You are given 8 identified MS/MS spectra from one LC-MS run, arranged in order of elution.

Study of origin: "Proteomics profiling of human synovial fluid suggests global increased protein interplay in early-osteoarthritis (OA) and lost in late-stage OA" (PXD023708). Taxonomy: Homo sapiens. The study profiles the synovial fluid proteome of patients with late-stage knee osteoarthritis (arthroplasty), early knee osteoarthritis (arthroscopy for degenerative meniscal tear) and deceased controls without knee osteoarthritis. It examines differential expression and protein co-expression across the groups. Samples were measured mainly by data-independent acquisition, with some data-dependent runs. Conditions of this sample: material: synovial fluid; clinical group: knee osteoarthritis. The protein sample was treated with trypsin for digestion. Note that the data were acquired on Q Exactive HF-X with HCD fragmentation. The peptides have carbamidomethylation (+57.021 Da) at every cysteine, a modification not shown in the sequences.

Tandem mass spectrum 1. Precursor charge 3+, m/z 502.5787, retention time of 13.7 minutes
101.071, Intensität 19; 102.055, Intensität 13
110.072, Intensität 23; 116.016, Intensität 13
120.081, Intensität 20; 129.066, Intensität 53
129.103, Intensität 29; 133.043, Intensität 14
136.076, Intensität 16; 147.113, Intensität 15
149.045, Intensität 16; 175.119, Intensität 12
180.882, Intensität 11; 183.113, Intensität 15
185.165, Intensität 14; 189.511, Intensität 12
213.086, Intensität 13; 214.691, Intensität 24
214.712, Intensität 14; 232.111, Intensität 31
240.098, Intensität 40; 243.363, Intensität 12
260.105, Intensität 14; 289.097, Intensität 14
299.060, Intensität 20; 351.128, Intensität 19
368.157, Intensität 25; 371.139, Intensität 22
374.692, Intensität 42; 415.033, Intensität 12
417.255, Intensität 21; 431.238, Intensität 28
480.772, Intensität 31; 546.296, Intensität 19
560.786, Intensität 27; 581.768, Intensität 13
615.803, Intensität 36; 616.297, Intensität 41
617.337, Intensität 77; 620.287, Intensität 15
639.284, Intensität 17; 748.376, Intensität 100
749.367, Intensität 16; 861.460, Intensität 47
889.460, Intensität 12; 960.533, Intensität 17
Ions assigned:
immonium Q	101.071
a1	102.055
y1-H2O	129.103
immonium C(cam)	133.043
y1	147.113
int CV-CO	232.111
b2-H2O	240.098
int CV	260.105
int QC	289.097
b3-H2O	368.157
y6++	374.692
y3	417.255
y7++	431.238
y8++	480.772
y4	546.296
y9++	560.786
y10-H2O++	615.803
y10-NH3++	616.297
y5	617.337
y6	748.376
y7	861.460
y8	960.533
Call: EQQCVIMAENRK
Conf.: high
Alternative assignments: none

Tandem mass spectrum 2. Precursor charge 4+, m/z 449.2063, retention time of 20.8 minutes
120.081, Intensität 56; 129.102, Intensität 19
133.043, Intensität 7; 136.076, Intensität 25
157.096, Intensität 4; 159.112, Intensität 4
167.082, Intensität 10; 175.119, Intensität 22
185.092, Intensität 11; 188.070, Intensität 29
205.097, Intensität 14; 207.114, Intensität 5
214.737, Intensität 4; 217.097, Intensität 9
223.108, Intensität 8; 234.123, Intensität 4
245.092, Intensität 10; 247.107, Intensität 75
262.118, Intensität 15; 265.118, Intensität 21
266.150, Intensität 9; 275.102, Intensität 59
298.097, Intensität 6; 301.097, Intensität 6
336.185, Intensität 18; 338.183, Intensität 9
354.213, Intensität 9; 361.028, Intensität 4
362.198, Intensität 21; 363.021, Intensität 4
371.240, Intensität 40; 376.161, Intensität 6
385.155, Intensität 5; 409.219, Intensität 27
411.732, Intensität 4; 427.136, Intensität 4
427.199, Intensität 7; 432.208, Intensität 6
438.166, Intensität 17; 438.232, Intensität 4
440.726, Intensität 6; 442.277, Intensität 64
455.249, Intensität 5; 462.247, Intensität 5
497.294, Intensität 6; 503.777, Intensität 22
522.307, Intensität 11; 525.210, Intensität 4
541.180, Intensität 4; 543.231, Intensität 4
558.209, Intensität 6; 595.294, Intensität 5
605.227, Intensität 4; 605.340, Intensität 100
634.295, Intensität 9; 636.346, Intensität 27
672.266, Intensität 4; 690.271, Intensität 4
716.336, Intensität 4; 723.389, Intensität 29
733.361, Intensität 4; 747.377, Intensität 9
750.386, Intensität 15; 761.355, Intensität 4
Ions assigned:
a1	133.043
immonium Y	136.076
y1	175.119
b2	298.097
b3	427.136
y7++	438.232
y3	462.247
b5	541.180
y5	634.295
y6	747.377
Call: CHEGGQSYKIGDTWR
Conf.: fairly high
Alternative assignments: none
Protein: Fibronectin (FN1, P02751)

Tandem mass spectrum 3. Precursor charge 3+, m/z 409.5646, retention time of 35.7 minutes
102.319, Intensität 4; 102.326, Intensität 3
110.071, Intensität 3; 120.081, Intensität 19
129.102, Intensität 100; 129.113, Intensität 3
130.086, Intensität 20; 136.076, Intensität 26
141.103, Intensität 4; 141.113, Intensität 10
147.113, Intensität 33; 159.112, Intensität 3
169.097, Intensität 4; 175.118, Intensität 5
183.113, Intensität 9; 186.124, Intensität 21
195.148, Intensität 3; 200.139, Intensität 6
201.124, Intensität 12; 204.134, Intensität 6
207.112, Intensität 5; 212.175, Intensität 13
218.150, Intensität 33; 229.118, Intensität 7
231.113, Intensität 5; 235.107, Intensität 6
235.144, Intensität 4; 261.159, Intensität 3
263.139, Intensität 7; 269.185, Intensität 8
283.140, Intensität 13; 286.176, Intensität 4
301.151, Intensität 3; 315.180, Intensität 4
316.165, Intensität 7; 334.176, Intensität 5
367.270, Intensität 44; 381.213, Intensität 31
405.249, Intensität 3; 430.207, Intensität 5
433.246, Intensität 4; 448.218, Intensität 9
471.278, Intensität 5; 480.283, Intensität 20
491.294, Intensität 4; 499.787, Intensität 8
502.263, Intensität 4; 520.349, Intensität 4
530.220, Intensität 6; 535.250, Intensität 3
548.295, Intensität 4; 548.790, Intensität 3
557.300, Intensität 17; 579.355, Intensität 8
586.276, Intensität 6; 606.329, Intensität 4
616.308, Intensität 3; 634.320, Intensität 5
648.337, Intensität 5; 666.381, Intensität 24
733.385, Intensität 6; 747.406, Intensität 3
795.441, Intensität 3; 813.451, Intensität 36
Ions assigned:
immonium F	120.081
y1-H2O	129.102
y1-NH3	130.086
immonium Y	136.076
y1	147.113
int GK	186.124
y2-H2O	200.139
a2	201.124
int FS-CO	207.112
y2	218.150
b2	229.118
int FS	235.107
int VY-CO	235.144
int VY	263.139
int SVV	286.176
int DGK	301.151
int FSV-H2O	316.165
int FSV	334.176
y3	381.213
int FSVV	433.246
int DGKF	448.218
y8++	471.278
y4	480.283
y9++	499.787
y10-H2O++	548.295
y10-NH3++	548.790
y10++	557.300
y5	579.355
b6	648.337
y6	666.381
b7	747.406
y7-H2O	795.441
y7	813.451
Call: LDGKFSVVYAK
Conf.: high
Alternative assignments: none
Protein: Alpha-2-HS-glycoprotein (AHSG, P02765)

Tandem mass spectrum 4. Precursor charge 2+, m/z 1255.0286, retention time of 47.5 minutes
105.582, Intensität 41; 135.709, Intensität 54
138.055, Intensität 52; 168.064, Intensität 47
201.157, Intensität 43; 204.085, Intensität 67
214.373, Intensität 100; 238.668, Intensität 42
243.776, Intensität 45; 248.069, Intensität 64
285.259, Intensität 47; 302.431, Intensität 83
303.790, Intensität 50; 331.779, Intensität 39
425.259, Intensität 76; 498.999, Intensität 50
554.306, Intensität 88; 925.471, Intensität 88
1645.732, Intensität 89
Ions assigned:
b2	248.069
y3	425.259
y4	554.306
y7	925.471
y13	1645.732
Call: SCVGETTESTQCEDEELEHLR
Conf.: fairly high
Alternative assignments: none
Protein: Complement component C7 (C7, P10643)

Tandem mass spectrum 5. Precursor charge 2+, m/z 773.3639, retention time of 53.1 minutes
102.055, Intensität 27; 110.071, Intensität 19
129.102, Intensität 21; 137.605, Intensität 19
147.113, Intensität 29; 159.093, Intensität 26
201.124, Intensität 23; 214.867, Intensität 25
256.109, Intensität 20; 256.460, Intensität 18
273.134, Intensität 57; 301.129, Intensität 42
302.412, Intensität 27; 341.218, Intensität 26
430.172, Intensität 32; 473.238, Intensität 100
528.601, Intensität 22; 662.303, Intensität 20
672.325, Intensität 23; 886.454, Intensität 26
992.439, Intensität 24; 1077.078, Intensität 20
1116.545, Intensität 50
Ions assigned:
immonium E	102.055
y1-H2O	129.102
y1	147.113
immonium W	159.093
a2	273.134
b2	301.129
b3	430.172
y5	473.238
y7	672.325
y9	886.454
y11	1116.545
Call: NWETEITAQPDGGK
Conf.: fairly high
Alternative assignments: none
Protein: Tetranectin (CLEC3B, P05452)

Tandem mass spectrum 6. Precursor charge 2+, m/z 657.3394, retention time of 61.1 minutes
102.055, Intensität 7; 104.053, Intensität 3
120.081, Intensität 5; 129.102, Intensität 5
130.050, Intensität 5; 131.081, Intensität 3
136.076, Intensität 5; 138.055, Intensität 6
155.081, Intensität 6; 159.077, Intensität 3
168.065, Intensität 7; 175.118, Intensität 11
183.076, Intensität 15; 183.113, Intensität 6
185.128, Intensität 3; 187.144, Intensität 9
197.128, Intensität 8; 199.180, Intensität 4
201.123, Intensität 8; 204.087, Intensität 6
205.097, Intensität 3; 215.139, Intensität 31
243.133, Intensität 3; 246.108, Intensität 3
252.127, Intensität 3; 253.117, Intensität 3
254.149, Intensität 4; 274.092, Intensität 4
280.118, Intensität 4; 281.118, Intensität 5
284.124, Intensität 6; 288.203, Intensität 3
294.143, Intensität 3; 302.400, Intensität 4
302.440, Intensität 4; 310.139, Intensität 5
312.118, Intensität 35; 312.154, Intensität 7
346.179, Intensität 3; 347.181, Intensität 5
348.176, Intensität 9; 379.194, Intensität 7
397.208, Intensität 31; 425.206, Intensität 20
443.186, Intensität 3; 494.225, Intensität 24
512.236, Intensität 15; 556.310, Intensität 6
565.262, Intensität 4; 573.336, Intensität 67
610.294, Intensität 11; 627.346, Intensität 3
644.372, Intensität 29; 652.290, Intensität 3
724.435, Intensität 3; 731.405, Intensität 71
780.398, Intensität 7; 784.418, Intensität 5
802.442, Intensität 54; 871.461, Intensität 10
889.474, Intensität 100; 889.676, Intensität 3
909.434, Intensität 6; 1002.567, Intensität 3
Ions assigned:
immonium E	102.055
int SA-CO	131.081
a2	155.081
int SA	159.077
y1	175.118
b2	183.076
int IS-H2O	183.113
int IS	201.123
int EI-CO	215.139
int EI	243.133
int SAS	246.108
a3	284.124
y2	288.203
b3	312.118
a4	397.208
b4	425.206
b5-H2O	494.225
b5	512.236
y5-NH3	556.310
b6-H2O	565.262
y5	573.336
y6-NH3	627.346
y6	644.372
b7-H2O	652.290
y7	731.405
y8	802.442
y9-H2O	871.461
y9	889.474
Call: (pyro)-QAEISASAPTSLR
Conf.: high
Alternative assignments: none
Protein: Sex hormone-binding globulin (SHBG, P04278)

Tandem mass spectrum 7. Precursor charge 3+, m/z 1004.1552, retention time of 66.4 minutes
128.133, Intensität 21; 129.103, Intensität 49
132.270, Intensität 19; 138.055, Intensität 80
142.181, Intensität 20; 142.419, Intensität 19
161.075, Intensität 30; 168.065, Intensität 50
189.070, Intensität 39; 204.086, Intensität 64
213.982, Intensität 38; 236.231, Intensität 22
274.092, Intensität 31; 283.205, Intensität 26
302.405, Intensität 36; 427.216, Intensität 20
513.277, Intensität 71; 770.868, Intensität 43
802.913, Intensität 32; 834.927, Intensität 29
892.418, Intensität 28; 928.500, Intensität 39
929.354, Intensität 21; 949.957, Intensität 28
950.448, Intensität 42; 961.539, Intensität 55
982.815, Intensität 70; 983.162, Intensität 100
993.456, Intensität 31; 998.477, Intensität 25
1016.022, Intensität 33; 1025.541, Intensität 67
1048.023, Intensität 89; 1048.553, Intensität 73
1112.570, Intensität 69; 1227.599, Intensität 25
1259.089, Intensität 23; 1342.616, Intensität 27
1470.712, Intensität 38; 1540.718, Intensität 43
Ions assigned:
a2	161.075
b2	189.070
int PTID	427.216
y9++	513.277
y14++	770.868
y15-CH4SO++	802.913
y15++	834.927
b17++	892.418
y8	928.500
b18++	949.957
y9-CH4SO	961.539
p-CH4SO+++	982.815
b19++	993.456
p-NH3+++	998.477
y19-CH4SO++	1016.022
y9	1025.541
y19++	1048.023
y10	1112.570
b12	1227.599
b13	1342.616
b14	1470.712
y14	1540.718
Call: GMADQDGLKPTIDKPSEDSPPLEM(ox)LGPR
Conf.: fairly high
Alternative assignments: none
Protein: Inter-alpha-trypsin inhibitor heavy chain H1 (ITIH1, P19827)

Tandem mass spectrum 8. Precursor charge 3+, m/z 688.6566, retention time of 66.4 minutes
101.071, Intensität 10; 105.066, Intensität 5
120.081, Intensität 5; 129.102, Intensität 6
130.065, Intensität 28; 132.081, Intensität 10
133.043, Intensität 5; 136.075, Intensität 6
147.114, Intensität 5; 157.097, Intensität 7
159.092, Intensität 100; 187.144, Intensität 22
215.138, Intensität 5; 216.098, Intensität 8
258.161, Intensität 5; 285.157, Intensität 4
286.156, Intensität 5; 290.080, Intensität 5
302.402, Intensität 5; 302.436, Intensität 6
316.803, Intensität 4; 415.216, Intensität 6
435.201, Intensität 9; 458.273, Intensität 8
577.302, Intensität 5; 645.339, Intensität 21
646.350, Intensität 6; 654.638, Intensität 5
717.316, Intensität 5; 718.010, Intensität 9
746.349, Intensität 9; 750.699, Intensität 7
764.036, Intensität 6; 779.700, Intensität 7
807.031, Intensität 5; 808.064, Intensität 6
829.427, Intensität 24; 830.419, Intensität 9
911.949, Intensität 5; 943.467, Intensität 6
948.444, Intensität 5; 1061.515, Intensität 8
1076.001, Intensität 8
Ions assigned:
immonium Q	101.071
y1-H2O	129.102
immonium C(cam)	133.043
y1	147.114
immonium W	159.092
a2	187.144
b2	215.138
int CE	290.080
y7++	415.216
y3	435.201
y5	645.339
y7	829.427
y8	943.467
Call: TICESSGIWSNPSPICQK
Conf.: fairly high
Alternative assignments: none
Protein: L-selectin (SELL, P14151)